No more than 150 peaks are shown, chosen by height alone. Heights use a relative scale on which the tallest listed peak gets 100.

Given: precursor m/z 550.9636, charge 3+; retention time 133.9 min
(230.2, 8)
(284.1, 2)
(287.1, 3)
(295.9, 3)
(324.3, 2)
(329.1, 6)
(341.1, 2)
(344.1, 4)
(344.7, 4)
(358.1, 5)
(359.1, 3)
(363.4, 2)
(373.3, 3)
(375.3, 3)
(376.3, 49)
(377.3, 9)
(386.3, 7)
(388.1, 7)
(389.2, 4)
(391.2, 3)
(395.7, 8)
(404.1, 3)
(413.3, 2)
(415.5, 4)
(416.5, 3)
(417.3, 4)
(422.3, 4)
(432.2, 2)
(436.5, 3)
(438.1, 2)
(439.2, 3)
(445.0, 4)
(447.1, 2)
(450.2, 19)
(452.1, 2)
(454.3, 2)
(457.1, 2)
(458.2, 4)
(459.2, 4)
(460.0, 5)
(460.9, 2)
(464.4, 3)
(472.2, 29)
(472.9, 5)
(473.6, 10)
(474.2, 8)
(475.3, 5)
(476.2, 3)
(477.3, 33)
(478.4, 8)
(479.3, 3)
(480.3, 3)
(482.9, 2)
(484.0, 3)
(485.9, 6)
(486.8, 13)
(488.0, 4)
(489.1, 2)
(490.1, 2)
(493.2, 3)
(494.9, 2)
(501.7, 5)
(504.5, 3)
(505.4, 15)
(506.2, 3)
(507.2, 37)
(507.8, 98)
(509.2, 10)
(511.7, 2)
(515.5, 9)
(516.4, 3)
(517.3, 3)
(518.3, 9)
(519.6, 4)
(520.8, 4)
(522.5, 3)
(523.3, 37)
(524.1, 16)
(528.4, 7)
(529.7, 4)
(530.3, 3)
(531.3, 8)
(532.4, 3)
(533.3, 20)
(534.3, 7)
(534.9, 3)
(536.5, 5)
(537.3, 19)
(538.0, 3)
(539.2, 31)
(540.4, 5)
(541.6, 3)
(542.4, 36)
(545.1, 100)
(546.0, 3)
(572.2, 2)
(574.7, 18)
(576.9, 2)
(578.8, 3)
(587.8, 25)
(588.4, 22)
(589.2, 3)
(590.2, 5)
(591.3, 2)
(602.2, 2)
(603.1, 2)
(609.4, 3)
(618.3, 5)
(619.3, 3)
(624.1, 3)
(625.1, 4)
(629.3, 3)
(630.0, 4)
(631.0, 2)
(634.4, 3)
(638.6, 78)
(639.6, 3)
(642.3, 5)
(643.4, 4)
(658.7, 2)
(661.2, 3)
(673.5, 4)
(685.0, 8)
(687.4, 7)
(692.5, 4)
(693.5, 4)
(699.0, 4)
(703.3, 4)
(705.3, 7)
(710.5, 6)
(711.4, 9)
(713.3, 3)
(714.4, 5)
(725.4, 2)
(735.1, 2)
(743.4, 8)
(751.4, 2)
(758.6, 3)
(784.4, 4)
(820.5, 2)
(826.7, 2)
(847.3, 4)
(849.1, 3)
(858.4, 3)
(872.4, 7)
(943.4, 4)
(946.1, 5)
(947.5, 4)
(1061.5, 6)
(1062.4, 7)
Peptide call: (+229.16)-M(+15.99)YYSGVDLTK(+229.16)
Certainty: secure, 99%
Precursor error: -3.1 ppm; Matched intensity: 25%; Backbone bonds with an ion: 4 of 9; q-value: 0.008; Source protein: Ceruloplasmin (Cp, P13635); Protein positions: 532-541; Organism: Rattus norvegicus; Measured neutral mass: 1649.869 Da; Order not fixed by the main ion series: M1-V6
Fragment annotation: precursor-H2O+++ = 545.1, b9++ = 638.6, y1 = 376.3, y2 = 477.3, b8++ = 587.8, b6++ = 473.6, y2 13C = 478.4, b7 = 1061.5

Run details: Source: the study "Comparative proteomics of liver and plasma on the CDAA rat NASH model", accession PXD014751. Biological source: Rattus norvegicus. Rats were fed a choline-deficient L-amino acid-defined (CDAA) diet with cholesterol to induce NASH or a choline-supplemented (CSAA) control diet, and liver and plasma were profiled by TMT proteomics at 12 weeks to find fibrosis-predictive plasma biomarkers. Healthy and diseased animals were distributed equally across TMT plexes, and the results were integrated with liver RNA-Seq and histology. Sample details: strain: Han Wistar (RjHan:WI); time: 12 weeks on diet; diet: CDAA and CSAA animals mixed in one TMT plex. Proteins were digested with trypsin. Fragmentation: CID; instrument: Orbitrap Fusion Lumos. Fragment tolerance: 0.5 m/z.